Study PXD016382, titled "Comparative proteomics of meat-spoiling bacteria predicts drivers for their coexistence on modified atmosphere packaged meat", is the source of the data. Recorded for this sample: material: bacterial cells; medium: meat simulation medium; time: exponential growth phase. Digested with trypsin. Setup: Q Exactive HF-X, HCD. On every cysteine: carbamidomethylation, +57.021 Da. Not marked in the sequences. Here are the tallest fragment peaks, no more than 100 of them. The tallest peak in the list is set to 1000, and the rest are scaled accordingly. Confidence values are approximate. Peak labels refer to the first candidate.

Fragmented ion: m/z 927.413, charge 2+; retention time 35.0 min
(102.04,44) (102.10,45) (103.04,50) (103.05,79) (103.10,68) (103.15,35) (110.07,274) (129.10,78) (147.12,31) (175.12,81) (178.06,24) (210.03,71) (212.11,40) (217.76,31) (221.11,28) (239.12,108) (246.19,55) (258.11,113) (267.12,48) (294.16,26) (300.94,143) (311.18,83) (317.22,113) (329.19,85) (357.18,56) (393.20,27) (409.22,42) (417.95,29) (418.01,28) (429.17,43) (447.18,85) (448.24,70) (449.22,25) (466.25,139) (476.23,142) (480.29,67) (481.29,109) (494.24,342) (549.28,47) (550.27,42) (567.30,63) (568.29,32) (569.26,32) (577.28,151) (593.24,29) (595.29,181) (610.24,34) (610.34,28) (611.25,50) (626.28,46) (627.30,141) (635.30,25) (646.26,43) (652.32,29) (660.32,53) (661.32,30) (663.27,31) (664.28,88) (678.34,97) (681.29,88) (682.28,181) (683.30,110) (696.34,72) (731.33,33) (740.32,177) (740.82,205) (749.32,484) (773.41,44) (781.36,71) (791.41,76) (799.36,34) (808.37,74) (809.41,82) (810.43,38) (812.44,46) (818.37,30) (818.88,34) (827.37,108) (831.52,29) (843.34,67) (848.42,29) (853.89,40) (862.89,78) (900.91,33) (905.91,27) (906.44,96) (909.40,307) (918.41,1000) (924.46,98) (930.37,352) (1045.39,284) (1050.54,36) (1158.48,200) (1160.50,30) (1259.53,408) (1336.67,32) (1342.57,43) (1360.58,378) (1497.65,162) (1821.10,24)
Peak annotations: 175.12 -> y_1 +R, 409.22 -> y_3 +FS, 569.26 -> y_4 +C, 626.28 -> y_5 +G, 683.30 -> y_6 +G, 843.34 -> y_7 +C, 930.37 -> y_8 +S, 1045.39 -> y_9 +D, 1158.48 -> y_10 +I, 1259.53 -> y_11 +T, 1360.58 -> y_12 +T, 1497.65 -> y_13 +H, 749.32 -> y_13++, 827.37 -> y_15++ +GV, 862.89 -> y_16++ +A, 258.11 -> b_3 +EAG, 357.18 -> b_4 +V, 494.24 -> b_5 +H, 595.29 -> b_6 +T, 696.34 -> b_7 +T, 924.46 -> b_9 +ID, 1342.57 -> y_12-H2O, 740.32 -> y_13-H2O++, 740.82 -> y_13-NH3++, 818.37 -> y_15-H2O++, 853.89 -> y_16-H2O++, 476.23 -> b_5-H2O, 577.28 -> b_6-H2O, 678.34 -> b_7-H2O, 791.41 -> b_8-H2O, 906.44 -> b_9-H2O, 329.19 -> a_4, 567.30 -> a_6, 918.41 -> p-H2O++, 221.11 -> int HT-H2O, 239.12 -> int HT, 294.16 -> int GVH, 110.07 -> imm. H, 818.88 -> y_15-H2O++ iso1
Best candidate: EAGVHTTIDSCGGCFSR [0.99]
Chemical formula: C74H116N24O28S2; Theoretical neutral mass: 1852.7832 Da; Explained intensity: 64%; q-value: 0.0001; Taxon: Brochothrix thermosphacta; Neutral mass: 1852.811 Da